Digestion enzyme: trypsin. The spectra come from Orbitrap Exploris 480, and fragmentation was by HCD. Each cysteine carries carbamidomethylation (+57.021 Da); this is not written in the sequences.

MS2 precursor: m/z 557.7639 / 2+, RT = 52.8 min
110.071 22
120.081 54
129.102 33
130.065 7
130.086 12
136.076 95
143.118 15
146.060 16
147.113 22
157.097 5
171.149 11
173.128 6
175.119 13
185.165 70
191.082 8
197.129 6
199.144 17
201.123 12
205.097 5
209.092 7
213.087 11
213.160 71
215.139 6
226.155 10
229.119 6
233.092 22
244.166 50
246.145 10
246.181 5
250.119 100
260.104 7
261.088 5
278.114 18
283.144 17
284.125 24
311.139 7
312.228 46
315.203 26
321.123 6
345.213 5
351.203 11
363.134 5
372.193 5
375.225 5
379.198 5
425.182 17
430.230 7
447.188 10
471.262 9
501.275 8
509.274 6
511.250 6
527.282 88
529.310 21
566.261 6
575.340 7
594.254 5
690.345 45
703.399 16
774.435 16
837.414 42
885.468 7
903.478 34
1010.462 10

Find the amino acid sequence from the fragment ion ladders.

The precursor sits at m/z 557.7639 with charge 2+, so the neutral mass is 1113.513 Da.

y series, reading in from the C-terminus, initial value water plus a proton (19.018):
y1 147.113: +128.095 = K
y2 244.166: +97.053 = P
y3 315.203: +71.037 = A
y4 430.230: +115.027 = D
y5 527.282: +97.052 = P
y6 690.345: +163.063 = Y
y7 837.414: +147.069 = F
Subtract the last y ion from the whole peptide (MH+): 277.11 = maybe N + Y; order not shown

b-ion series, N-terminus onward, starting at 1.007 (a proton):
b2 278.114: +277.107 = maybe N + Y; order not shown
b3 425.182: +147.068 = F

From these steps alone: (277.107 Da)FYPDAPK.

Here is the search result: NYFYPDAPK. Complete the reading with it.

NY accounts for the 277.107 gap (calc. 277.106).
Peptide mass: 1113.513 Da (calculated).

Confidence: firm, 99%
Marked peaks: 147.113 [y1], 244.166 [y2], 315.203 [y3], 430.230 [y4], 527.282 [y5], 690.345 [y6], 837.414 [y7], 278.114 [b2], 425.182 [b3], 129.102 [y1-18], 130.086 [y1-17], 226.155 [y2-18], 509.274 [y5-18], 260.104 [b2-18], 261.088 [b2-17], 250.119 [a2], 213.087 [int. PD], 283.144 [int. YF-28], 284.125 [int. PDA], 311.139 [int. YF], 447.188 [int. YPDA], 120.081 [immonium F], 136.076 [immonium Y]